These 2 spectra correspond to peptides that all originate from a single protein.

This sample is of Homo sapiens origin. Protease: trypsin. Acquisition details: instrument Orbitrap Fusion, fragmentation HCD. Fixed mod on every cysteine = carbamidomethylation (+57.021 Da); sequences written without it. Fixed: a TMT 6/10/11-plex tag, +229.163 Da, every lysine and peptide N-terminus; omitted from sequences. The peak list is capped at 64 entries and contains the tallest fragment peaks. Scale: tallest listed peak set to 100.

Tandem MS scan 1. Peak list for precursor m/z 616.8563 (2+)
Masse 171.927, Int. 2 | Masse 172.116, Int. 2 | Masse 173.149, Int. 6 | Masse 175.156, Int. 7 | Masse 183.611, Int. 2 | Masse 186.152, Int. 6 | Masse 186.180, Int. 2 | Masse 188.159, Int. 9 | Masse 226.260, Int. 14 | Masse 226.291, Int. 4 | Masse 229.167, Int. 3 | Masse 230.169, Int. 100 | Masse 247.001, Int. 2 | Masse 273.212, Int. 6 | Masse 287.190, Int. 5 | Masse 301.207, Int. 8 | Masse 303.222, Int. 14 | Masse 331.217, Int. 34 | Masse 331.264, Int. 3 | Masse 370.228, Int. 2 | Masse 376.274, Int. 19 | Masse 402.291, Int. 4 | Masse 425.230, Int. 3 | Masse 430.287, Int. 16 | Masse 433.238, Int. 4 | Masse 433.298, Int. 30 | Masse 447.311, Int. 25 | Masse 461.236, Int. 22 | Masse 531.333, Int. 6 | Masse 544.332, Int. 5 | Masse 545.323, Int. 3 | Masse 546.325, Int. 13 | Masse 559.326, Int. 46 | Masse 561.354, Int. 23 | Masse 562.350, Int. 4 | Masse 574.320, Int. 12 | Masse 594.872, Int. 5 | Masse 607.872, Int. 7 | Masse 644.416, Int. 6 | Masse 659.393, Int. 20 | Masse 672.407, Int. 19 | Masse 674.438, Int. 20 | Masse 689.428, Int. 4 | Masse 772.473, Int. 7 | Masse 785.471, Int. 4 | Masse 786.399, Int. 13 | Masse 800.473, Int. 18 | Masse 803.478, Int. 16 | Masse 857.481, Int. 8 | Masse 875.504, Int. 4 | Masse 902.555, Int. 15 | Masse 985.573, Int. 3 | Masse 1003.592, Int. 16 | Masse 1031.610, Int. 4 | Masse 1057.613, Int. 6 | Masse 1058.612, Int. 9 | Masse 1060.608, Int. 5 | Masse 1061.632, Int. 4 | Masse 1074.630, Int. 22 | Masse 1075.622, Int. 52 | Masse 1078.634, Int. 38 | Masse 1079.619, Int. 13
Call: ACLPDAK
Confidence: 98%
Interpreted peaks: whole tag (230.169) | y2 (447.311) | b2 (461.236) | y4 (659.393) | y1 (376.274) | y2-NH3 (430.287) | a3 (546.325) | b5 (786.399) | b3 (574.320) | b1 (301.207) | y5 (772.473) | a1 (273.212) | y3-H2O (544.332) | a2 (433.238)

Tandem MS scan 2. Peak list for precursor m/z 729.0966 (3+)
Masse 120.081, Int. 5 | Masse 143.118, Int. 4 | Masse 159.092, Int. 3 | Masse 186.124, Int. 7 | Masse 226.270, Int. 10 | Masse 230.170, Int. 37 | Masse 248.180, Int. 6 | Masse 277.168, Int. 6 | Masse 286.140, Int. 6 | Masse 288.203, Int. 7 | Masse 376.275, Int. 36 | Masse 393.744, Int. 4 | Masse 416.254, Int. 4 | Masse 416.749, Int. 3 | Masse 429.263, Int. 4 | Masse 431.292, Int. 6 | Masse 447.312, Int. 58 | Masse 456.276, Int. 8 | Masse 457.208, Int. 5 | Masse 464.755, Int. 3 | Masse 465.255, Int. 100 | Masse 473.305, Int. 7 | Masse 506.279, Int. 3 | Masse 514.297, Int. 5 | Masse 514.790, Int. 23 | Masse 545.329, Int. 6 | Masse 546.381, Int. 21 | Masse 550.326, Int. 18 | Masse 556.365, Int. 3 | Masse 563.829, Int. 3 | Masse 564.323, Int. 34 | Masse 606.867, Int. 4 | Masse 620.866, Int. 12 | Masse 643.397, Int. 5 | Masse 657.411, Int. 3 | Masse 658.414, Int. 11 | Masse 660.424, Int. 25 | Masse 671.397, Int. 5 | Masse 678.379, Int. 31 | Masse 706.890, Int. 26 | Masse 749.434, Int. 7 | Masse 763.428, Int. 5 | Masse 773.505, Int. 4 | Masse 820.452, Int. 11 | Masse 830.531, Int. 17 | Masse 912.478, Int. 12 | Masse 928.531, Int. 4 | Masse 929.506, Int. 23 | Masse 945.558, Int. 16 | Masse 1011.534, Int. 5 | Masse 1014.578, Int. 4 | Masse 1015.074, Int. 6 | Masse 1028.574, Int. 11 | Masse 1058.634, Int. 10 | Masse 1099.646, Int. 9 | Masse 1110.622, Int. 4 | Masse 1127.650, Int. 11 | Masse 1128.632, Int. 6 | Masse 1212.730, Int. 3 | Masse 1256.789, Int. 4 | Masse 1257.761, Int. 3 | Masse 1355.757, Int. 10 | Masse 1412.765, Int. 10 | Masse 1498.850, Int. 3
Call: SRPPFDVVIDGLNVAK
Confidence: 99%
Interpreted peaks: b6^2 (465.255) | y2 (447.312) | whole tag (230.170) | y1 (376.275) | b8^2 (564.323) | b10^2 (678.379) | b11^2 (706.890) | y4 (660.424) | b7^2 (514.790) | b6 (929.506) | y3 (546.381) | y6 (830.531) | y7 (945.558) | b6-NH3 (912.478) | b9^2 (620.866) | b8 (1127.650) | b13^2 (820.452) | b7 (1028.574) | b10 (1355.757) | y8 (1058.634) | b11 (1412.765) | a8 (1099.646) | b2-NH3 (456.276) | b2 (473.305) | b3-NH3^2 (277.168) | IDG internal (286.140) | b12^2 (763.428) | Imm-F (120.081) | y4-NH3 (643.397) | PPFD internal (457.208) | y10 (1256.789) | b8-NH3 (1110.622) | y5 (773.505) | y7-NH3 (928.531) | b7-NH3^2 (506.279)

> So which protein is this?
Mitochondrial ribonuclease P catalytic subunit (PRORP, O15091).

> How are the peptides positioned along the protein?
SRPPFDVVIDGLNVAK (400-415), ACLPDAK (506-512).

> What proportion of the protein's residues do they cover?
The peptides include 23 of the 583 residues of the protein (4%).